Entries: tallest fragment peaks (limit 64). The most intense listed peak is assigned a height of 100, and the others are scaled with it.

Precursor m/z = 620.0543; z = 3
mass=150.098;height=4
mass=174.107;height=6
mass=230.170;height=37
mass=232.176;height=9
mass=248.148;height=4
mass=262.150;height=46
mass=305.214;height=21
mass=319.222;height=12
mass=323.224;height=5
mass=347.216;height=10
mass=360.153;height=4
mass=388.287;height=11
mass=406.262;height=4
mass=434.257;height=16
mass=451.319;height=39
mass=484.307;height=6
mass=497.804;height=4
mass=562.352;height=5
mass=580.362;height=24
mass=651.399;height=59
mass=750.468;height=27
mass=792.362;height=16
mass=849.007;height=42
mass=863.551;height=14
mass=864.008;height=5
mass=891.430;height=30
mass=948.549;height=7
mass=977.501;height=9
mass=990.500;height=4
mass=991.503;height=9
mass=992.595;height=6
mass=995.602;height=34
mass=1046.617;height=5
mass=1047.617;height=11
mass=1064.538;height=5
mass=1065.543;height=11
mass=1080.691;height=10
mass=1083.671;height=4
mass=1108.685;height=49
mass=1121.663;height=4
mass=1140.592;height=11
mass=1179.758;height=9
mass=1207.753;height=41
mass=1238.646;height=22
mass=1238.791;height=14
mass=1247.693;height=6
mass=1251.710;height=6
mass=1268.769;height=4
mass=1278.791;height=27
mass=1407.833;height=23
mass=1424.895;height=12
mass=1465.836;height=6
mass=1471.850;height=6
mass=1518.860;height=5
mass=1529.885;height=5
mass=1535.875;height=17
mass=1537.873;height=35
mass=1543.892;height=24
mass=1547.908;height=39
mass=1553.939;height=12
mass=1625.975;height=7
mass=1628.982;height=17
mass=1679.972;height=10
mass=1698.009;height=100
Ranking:
  [TMTpro]-EK[TMTpro]ELVAEK[TMTpro], 0.99
Modified residues: a TMTpro tag on the N-terminus, a TMTpro tag on K2 and a TMTpro tag on K8; Molecular formula: C65[13C]21H147N13[15N]6O24; Precursor mass error: +1.0 ppm; Intensity explained: 39%; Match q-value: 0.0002; Protein: Early endosome antigen 1 (Eea1, Q8BL66); Protein's organism: Mus musculus
Peak assignments: {"whole tag": 305.214, "a1": 406.262, "b1": 434.257, "y1": 451.319, "y2-H2O": 562.352, "y2": 580.362, "y3": 651.399, "y4": 750.468, "y5": 863.551, "y6": 992.595, "b3": 995.602, "a4": 1080.691, "b4": 1108.685, "a5": 1179.758, "b5": 1207.753, "b6": 1278.791, "b7": 1407.833, "y7": 1424.895}

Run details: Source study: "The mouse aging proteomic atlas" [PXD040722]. The sample was sourced from Mus musculus. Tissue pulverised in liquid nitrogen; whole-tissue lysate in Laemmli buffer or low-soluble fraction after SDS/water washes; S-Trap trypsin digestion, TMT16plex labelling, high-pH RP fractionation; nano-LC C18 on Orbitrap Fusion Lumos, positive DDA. Sample conditions: strain: C57BL/6J; genotype: wild type; mixed in run: ages 6, 15, 24 and 30 months. Digestion: trypsin. Instrument = Orbitrap Fusion Lumos.